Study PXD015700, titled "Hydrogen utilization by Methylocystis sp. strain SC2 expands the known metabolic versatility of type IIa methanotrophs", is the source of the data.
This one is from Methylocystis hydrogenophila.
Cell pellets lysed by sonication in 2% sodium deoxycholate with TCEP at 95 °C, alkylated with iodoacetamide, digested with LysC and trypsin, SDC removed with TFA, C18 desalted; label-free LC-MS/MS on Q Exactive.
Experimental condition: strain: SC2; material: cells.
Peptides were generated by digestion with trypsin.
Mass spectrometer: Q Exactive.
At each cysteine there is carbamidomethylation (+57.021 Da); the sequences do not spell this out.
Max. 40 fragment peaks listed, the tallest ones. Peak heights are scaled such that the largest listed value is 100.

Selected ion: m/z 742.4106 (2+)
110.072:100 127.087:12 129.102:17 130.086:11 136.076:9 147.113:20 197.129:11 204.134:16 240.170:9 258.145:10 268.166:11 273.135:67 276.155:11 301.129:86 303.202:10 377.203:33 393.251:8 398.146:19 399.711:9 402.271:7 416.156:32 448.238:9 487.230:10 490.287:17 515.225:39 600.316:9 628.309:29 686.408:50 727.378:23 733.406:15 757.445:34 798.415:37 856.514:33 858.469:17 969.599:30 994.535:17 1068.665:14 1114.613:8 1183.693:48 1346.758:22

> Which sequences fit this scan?
HYDVIVAPVITEK (confident, 99%)

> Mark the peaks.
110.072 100 H immonium
127.087 12 n/a
129.102 17 y1-18
130.086 11 y1-17
136.076 9 Y immonium
147.113 20 y1
197.129 11 PV internal
204.134 16 n/a
240.170 9 n/a
258.145 10 y2-18
268.166 11 VAP internal
273.135 67 a2
276.155 11 y2
301.129 86 b2
303.202 10 n/a
377.203 33 y3
393.251 8 n/a
398.146 19 b3-18
399.711 9 b7^2
402.271 7 n/a
416.156 32 b3
448.238 9 b8^2
487.230 10 a4
490.287 17 y4
515.225 39 b4
600.316 9 a5
628.309 29 b5
686.408 50 y6
727.378 23 b6
733.406 15 parent-18^2
757.445 34 y7
798.415 37 b7
856.514 33 y8
858.469 17 n/a
969.599 30 y9
994.535 17 b9
1068.665 14 y10
1114.613 8 n/a
1183.693 48 y11
1346.758 22 y12